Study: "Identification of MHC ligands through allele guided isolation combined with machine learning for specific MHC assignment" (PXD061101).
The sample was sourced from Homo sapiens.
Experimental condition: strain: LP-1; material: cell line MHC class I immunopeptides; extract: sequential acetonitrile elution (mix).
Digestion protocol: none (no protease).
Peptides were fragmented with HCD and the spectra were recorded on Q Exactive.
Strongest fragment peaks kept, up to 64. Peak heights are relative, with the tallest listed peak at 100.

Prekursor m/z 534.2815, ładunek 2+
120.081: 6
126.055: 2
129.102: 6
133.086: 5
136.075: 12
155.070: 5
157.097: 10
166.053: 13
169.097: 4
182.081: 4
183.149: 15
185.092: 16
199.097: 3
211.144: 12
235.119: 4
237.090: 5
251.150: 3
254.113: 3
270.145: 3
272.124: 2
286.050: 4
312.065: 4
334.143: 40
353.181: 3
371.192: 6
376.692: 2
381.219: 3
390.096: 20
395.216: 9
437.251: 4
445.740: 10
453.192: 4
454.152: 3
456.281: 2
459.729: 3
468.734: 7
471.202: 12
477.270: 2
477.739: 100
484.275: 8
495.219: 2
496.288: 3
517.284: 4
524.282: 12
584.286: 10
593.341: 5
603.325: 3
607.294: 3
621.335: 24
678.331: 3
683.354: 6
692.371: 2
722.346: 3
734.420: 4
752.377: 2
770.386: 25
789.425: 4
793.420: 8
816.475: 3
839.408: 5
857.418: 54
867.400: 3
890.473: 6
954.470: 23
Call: IPSSVIHPAM[+15.9949] - confident
Mods: oxidation on M10 | Chemical formula: C47H78N12O14S | Calculated monoisotopic mass: 1066.5481 Da | Precursor mass error: +0.3 ppm | Bond coverage: 9 of 9 | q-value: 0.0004 | Measured neutral mass: 1066.548 Da
Fragment assignments:
* 157.10 = internal PS-CO
* 166.05 = y1+
* 169.10 = internal PA
* 183.15 = a2+
* 185.09 = internal PS
* 211.14 = b2+
* 235.12 = internal HP
* 237.09 = y2+
* 251.15 = internal IH
* 254.11 = internal PSS-H2O
* 270.15 = y3-CH4SO+
* 272.12 = internal PSS
* 334.14 = y3+
* 371.19 = internal PSSV
* 376.69 = y7-H2O++
* 437.25 = internal SVIH
* 445.74 = y9-CH4SO++
* 453.19 = y4-H2O+
* 456.28 = a5+
* 468.73 = y9-H2O++
* 471.20 = y4+
* 477.74 = y9++
* 484.28 = b5+
* 584.29 = y5+
* 621.34 = internal PSSVIH
* 683.35 = y6+
* 734.42 = b7+
* 752.38 = y7-H2O+
* 770.39 = y7+
* 793.42 = y8-CH4SO+
* 839.41 = y8-H2O+
* 857.42 = y8+
* 890.47 = y9-CH4SO+
* 954.47 = y9+